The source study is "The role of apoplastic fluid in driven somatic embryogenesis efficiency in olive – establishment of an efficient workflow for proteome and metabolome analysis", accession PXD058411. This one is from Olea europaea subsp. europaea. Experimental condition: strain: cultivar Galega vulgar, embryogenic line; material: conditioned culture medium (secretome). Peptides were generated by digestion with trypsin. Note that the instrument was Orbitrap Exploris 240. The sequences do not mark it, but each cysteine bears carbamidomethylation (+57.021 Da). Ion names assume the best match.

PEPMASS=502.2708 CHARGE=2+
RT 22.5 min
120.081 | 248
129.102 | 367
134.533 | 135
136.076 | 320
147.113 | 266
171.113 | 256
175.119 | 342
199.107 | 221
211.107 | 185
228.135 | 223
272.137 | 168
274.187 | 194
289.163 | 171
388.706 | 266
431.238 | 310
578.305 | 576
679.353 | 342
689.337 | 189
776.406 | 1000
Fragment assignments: {"y1": 175.119, "y2": 289.163, "y4": 431.238, "y5": 578.305, "y6": 679.353, "y7": 776.406, "y7 2+": 388.706, "b2": 228.135, "y2-NH3": 272.137, "b2-NH3": 211.107, "PT-CO internal": 171.113, "PT internal": 199.107, "Imm-F": 120.081}
Suggested sequence: INPTFAANR 99%
PTMs: none | Elemental formula: C44H70N14O13 | Backbone bonds with an ion: 6 of 8 | Source protein: Peroxidase (OLEA9_A000398, A0A8S0QYF1) | Position in protein: 212-220 | Protein's organism: Olea europaea | Observed mass: 1002.527 Da | Specificity: one end was not made by the enzyme